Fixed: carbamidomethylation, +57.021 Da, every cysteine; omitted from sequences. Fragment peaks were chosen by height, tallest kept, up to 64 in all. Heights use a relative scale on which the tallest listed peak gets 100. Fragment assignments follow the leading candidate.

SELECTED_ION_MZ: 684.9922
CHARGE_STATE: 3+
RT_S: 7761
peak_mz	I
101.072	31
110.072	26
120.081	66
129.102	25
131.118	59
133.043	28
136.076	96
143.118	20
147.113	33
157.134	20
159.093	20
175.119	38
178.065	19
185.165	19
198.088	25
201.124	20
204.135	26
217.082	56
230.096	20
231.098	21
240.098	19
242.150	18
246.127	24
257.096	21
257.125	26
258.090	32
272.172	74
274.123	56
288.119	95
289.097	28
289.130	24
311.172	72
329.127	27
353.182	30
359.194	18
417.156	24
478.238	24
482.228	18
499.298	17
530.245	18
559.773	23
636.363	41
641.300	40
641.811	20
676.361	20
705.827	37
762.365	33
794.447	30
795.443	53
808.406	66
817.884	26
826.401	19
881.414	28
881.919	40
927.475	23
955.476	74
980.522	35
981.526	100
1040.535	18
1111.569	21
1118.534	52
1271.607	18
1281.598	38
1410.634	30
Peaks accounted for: 175.119 = y1 | 272.172 = y2 | 499.298 = y4 | 636.363 = y5 | 808.406 = y7 | 955.476 = y8 | 478.238 = y8++ | 1118.534 = y9 | 559.773 = y9++ | 1281.598 = y10 | 641.300 = y10++ | 1410.634 = y11 | 705.827 = y11++ | 762.365 = y12++ | 826.401 = y13++ | 274.123 = b2 | 530.245 = b4 | 817.884 = y13-NH3++ | 881.414 = y14-H2O++ | 881.919 = y14-NH3++ | 246.127 = a2 | 242.150 = internal QI | 257.125 = internal QQ | 289.097 = internal CQ | 417.156 = internal CQQ | 101.072 = immonium Q | 110.072 = immonium H | 120.081 = immonium F | 133.043 = immonium C(cam) | 136.076 = immonium Y
Likeliest peptide: ICQQIEYYFGN[Deamidated]HNLPR, near certain, 98%
Molecular formula: C92H133N25O27S
Calculated mass: 2051.9523 Da
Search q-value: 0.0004
Neutral mass: 2051.955 Da

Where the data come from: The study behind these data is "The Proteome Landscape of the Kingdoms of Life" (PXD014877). Recorded for this sample: organism: Gallus gallus; fraction: high-pH fraction 7. The digest was prepared with trypsin. Instrument: Q Exactive, HCD.